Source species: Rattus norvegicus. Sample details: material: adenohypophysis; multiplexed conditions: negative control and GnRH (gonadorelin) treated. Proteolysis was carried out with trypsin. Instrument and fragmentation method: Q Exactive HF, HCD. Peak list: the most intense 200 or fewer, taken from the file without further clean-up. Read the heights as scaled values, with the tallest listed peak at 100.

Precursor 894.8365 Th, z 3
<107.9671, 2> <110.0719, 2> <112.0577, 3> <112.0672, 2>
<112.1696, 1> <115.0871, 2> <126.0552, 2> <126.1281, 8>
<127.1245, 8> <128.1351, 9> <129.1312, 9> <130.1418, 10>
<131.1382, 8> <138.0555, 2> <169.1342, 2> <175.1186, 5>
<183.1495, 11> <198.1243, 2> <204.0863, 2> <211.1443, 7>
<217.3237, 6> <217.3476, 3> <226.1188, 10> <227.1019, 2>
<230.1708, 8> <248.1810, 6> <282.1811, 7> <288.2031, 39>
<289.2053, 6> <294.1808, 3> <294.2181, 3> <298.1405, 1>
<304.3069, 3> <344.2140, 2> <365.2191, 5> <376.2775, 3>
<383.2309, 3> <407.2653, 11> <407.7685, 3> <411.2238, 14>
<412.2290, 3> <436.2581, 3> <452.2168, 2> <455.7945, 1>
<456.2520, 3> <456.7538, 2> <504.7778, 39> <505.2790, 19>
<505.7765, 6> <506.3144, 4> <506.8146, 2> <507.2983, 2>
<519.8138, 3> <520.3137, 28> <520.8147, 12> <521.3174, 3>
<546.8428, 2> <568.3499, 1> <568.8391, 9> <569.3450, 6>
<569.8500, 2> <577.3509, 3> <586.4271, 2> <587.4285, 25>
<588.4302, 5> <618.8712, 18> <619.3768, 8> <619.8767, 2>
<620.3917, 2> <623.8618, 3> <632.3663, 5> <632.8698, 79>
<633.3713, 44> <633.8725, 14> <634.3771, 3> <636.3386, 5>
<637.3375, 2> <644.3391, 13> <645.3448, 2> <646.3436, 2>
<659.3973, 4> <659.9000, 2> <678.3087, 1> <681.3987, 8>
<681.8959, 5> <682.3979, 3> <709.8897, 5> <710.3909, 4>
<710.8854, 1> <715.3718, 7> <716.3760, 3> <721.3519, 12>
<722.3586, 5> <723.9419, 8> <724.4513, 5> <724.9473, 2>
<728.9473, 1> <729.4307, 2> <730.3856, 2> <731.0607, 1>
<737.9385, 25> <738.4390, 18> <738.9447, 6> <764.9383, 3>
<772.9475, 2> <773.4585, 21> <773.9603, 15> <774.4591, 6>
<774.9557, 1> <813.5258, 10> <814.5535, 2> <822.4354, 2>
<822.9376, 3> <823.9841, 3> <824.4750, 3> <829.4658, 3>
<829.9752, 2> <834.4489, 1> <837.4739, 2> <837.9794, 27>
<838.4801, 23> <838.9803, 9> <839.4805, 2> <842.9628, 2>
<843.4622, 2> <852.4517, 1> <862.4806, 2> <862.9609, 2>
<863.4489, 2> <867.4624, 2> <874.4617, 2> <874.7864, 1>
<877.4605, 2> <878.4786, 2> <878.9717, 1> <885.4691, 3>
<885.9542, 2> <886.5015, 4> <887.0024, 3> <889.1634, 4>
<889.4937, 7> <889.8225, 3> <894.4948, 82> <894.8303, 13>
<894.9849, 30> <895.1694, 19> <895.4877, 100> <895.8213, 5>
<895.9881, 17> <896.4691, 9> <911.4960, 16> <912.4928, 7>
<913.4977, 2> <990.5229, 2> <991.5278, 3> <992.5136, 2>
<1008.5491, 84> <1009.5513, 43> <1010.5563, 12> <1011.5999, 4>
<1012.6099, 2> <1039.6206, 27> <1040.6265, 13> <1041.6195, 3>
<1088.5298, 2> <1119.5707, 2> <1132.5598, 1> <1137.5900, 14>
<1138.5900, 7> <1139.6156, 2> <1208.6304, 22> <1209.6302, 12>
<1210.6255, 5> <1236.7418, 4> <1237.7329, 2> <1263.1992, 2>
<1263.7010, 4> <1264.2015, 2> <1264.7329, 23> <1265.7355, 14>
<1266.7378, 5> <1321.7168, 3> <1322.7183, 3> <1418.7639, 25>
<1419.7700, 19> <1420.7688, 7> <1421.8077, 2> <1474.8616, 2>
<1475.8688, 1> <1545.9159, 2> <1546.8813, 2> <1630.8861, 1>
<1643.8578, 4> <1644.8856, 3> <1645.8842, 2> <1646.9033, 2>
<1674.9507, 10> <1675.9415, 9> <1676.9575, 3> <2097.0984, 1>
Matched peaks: 126.1281 = reporter, 127.1245 = reporter, 128.1351 = reporter, 129.1312 = reporter, 130.1418 = reporter, 131.1382 = reporter, 175.1186 = y1, 183.1495 = PI-CO internal, 198.1243 = PQ-CO internal, 211.1443 = PI internal, 226.1188 = PQ internal, 227.1019 = PE internal, 230.1708 = tag ion, 282.1811 = PIA internal, 288.2031 = y2, 289.2053 = y2 13C, 294.1808 = PPV internal, 294.2181 = b1++, 298.1405 = AEP internal, 365.2191 = PPVA internal, 407.2653 = b3++, 407.7685 = b3++ 13C, 411.2238 = PIAE internal, 412.2290 = PIAE internal 13C, 436.2581 = PQPI internal, 452.2168 = PEPQ internal, 455.7945 = b4++, 456.2520 = y9++, 456.7538 = y9++ 13C, 504.7778 = y10++, 505.2790 = y10++ 13C, 505.7765 = y10++ 13C2, 520.3137 = b5++, 520.8147 = b5++ 13C, 521.3174 = b5++ 13C2, 568.8391 = b6++, 569.3450 = b6++ 13C, 569.8500 = b6++ 13C2, 587.4285 = b1, 588.4302 = b1 13C, 623.8618 = b7-H2O++, 632.8698 = b7++, 633.3713 = b7++ 13C, 633.8725 = b7++ 13C2, 634.3771 = b7++ 13C3, 636.3386 = PQPIAE internal, 637.3375 = PQPIAE internal 13C, 644.3391 = y6, 645.3448 = y6 13C, 646.3436 = y6 13C2, 678.3087 = PEPEPQ internal, 681.3987 = b8++, 681.8959 = b8++ 13C, 682.3979 = b8++ 13C2, 709.8897 = y14++, 710.3909 = y14++ 13C, 715.3718 = y7, 716.3760 = y7 13C, 729.4307 = b9-NH3++, 737.9385 = b9++, 738.4390 = b9++ 13C, 738.9447 = b9++ 13C2, 764.9383 = b10-NH3++, 773.4585 = b10++, 773.9603 = b10++ 13C, 774.4591 = b10++ 13C2, 774.9557 = b10++ 13C3, 813.5258 = b3, 822.4354 = y16++, 822.9376 = y16++ 13C, 829.4658 = b11-NH3++, 837.9794 = b11++, 838.4801 = b11++ 13C, 838.9803 = b11++ 13C2, 839.4805 = b11++ 13C3, 886.5015 = b12++, 887.0024 = b12++ 13C, 889.1634 = parent-NH3+++, 889.4937 = parent-NH3+++ 13C, 889.8225 = parent-NH3+++ 13C2, 894.8303 = parent+++, 895.1694 = parent+++ 13C, 911.4960 = y9, 912.4928 = y9 13C, 913.4977 = y9 13C2, 991.5278 = y10-NH3, 1008.5491 = y10, 1009.5513 = y10 13C, 1010.5563 = y10 13C2, 1039.6206 = b5, 1040.6265 = b5 13C, 1119.5707 = y11-H2O, 1137.5900 = y11, 1138.5900 = y11 13C, 1208.6304 = y12, 1209.6302 = y12 13C, 1210.6255 = y12 13C2, 1236.7418 = a7, 1264.7329 = b7, 1265.7355 = b7 13C, 1266.7378 = b7 13C2, 1321.7168 = y13, 1322.7183 = y13 13C, 1418.7639 = y14, 1419.7700 = y14 13C, 1420.7688 = y14 13C2, 1474.8616 = b9, 1475.8688 = b9 13C, 1545.9159 = b10, 1674.9507 = b11, 1675.9415 = b11 13C, 1676.9575 = b11 13C2
Suggested sequence: (+229.16)-K(+229.16)PEPEPQPIAEPPVAPSGDLR - 99%
Intensity explained: 72%; Neutral mass: 2681.488 Da; Order not fixed by the main ion series: P2-E3, P13-V14, P16-D19